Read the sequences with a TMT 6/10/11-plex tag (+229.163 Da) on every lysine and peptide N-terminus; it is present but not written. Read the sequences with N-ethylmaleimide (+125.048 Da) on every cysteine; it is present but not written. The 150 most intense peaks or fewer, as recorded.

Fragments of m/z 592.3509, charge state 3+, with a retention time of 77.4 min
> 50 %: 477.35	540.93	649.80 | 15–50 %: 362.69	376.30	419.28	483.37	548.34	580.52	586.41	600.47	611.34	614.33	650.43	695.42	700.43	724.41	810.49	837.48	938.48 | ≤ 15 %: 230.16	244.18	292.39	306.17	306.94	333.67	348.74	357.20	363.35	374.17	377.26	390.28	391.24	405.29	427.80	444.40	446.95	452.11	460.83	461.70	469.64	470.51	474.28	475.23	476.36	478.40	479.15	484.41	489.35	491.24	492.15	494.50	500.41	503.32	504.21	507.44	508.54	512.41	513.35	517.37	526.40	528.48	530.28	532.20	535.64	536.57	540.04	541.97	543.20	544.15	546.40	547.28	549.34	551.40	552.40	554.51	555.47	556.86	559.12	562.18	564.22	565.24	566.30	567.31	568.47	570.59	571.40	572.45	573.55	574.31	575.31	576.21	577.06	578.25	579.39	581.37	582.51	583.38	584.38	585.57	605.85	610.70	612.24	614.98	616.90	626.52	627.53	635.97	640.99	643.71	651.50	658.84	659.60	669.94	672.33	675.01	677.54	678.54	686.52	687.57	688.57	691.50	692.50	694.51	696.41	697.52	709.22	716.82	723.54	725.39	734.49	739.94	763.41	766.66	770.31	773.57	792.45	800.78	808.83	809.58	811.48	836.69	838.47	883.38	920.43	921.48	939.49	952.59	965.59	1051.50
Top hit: MLHLIQDFATK
Conf.: almost certain
Monoisotopic mass: 1774.0217 Da | Error: +5.2 ppm | From protein: Isoleucine--tRNA ligase, mitochondrial (Iars2, Q8BIJ6) | Protein positions: 759-769 | Taxon: Mus musculus | Cleavage: one end was not made by the enzyme
Identified fragments: b3++ = 306.17, b4++ = 362.69, y1 = 376.30, y1 iso1 = 377.26, b5++ = 419.28, y6-H2O++ = 460.83, y6++ = 469.64, b2 = 474.28, b2 iso1 = 475.23, y2 = 477.35, y2 iso1 = 478.40, b6++ = 483.37, y7++ = 526.40, b7++ = 540.93, y3 = 548.34, y3 iso1 = 549.34, y8-NH3++ or y8-H2O++ = 574.31, parent-H2O+++ = 586.41, b3 = 611.34, b3 iso1 = 612.24, b8++ = 614.33, b9++ = 649.80, b10-H2O++ = 691.50, y4 = 695.42, b10++ = 700.43, b4 = 724.41, b4 iso1 = 725.39, y5 = 810.49, y5 iso1 = 811.48, b5 = 837.48, b5 iso1 = 838.47, y6 = 938.48, y6 iso1 = 939.49, y7 = 1051.50

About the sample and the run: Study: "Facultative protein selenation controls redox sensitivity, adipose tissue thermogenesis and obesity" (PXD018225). The sample analysed here came from Mus musculus. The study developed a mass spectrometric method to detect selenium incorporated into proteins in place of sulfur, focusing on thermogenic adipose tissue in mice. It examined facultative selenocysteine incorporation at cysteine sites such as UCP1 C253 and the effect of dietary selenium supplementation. The digesting enzyme was trypsin. The fragmentation method was CID, and the measurements were made on LTQ Orbitrap Velos. The fragment scans are low resolution (about ±0.5 m/z).